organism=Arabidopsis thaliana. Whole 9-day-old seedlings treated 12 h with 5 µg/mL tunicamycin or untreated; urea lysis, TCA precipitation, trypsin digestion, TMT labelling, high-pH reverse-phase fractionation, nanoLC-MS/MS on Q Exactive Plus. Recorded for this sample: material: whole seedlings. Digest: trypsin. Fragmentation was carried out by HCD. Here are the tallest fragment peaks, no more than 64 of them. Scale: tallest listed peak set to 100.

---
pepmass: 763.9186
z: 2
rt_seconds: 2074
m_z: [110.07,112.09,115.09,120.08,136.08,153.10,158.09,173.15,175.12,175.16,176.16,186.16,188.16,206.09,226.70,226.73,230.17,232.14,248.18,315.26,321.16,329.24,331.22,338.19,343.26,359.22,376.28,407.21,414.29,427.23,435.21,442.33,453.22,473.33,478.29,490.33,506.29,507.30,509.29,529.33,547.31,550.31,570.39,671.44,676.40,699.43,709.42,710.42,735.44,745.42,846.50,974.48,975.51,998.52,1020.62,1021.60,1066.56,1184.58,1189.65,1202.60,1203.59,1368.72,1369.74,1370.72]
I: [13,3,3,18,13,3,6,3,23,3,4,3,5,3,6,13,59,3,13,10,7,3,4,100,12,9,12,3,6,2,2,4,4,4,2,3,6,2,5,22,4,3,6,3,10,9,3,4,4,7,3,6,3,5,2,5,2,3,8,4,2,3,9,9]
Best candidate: [+229.1629]-LADFSPLTN[+0.9840]YR (confidence 99%)
PTMs: a TMT 6/10/11-plex tag on the N-terminus and deamidation on N9 | Formula: C67[13C]4H108N15[15N]O21 | Monoisotopic mass: 1525.7979 Da | Precursor error: +16.2 ppm | Bond coverage: 7 of 10 | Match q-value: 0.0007 | Measured neutral mass: 1525.823 Da | Order not shown by the fragments: S5-T8
Matched peaks:
| m/z | ion |
|---|---|
| 338.19 | y2 |
| 230.17 | intact tag |
| 175.12 | y1 |
| 529.33 | b3 |
| 120.08 | imm F |
| 136.08 | imm Y |
| 343.26 | b1 |
| 676.40 | b4 |
| 315.26 | a1 |
| 1189.65 | b9 |
| 321.16 | y2-NH3 |
| 745.42 | b5-H2O |
| 158.09 | y1-NH3 |
| 414.29 | b2 |
| 453.22 | y3 |
| 112.09 | imm R-NH3 |
| 1184.58 | y10 |
| 427.23 | internal PLTN[+0.9840] |
| 435.21 | y3-H2O |